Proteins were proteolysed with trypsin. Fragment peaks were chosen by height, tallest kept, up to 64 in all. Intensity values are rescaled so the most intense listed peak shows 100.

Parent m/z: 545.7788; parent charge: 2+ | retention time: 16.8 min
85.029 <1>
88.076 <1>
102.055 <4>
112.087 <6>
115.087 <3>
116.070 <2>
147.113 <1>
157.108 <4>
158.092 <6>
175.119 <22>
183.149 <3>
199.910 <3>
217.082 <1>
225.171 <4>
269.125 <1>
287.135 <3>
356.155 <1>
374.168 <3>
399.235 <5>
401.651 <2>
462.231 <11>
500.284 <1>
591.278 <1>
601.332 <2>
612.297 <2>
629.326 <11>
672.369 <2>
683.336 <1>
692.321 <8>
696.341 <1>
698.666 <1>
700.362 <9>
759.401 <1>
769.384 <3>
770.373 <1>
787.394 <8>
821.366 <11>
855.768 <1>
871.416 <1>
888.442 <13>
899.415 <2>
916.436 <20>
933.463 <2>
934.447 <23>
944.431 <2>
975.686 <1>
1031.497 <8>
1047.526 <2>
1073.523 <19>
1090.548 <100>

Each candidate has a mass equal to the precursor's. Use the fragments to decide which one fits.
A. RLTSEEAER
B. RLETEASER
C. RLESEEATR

B

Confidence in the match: 99%
Fragment assignments:
y1 +R 175.119
y4 +ASE 462.231
y5 +E 591.278
y6 +T 692.321
y7 +E 821.366
y8 +L 934.447
b3 +RLE 399.235
b4 +T 500.284
b5 +E 629.326
b6 +A 700.362
b7 +S 787.394
b8 +E 916.436
y1-H2O 157.108
y1-NH3 158.092
y2-NH3 287.135
y3-NH3 374.168
b5-NH3 612.297
b6-NH3 683.336
b7-H2O 769.384
b7-NH3 770.373
b8-NH3 899.415
a5 601.332
a6 672.369
a7 759.401
a8 888.442
precursor 1090.548
SE internal 217.082
Imm-E 102.055
Imm-R-NH3 112.087